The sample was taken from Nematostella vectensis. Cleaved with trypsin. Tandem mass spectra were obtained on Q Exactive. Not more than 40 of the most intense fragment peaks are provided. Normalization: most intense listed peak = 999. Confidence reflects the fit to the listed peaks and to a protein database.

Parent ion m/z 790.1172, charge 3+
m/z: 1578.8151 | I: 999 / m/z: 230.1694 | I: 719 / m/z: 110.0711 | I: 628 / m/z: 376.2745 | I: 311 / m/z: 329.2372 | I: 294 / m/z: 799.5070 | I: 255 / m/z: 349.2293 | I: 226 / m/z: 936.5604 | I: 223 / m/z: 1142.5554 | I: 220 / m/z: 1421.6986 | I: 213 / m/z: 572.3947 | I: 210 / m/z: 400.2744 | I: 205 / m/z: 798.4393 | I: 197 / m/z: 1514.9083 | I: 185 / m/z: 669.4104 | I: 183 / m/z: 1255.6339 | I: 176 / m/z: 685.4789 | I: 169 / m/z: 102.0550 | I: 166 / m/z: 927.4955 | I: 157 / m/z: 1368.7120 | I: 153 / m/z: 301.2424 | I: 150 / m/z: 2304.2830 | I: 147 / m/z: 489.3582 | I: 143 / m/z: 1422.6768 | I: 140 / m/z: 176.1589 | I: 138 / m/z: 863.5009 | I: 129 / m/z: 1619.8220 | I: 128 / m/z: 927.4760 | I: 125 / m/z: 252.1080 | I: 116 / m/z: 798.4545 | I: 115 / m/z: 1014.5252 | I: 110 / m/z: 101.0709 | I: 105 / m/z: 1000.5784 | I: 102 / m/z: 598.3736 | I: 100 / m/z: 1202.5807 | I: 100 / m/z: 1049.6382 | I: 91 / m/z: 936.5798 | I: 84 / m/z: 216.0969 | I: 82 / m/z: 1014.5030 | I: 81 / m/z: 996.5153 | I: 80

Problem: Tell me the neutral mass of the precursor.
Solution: Computed: 2367.330 Da. Method: (m/z − 1.00728) × 3.

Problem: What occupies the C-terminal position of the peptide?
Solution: The residue is lysine (K).

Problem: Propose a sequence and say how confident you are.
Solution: [TMT6plex]-VAPTAEESQIIHNLM[Oxidation]LK[TMT6plex], confident

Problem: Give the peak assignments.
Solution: 230.1694 tag ion, 110.0711 imm(H), 376.2745 y_1, 329.2372 b_1, 572.3947 y_3-CH4SO, 400.2744 b_2, 669.4104 b_5, 685.4789 y_4-CH4SO, 102.0550 imm(E), 927.4955 b_7, 301.2424 a_1, 489.3582 y_2, 798.4545 b_6, 1014.5252 b_8, 101.0709 imm(Q), 1000.5784 y_6, 598.3736 b_4, 936.5798 y_6-CH4SO, 996.5153 b_8-H2O

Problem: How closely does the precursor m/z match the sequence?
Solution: Calculation gives m/z 790.1152, hence an error of +2.5 ppm.

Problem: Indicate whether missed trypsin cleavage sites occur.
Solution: Count: 0.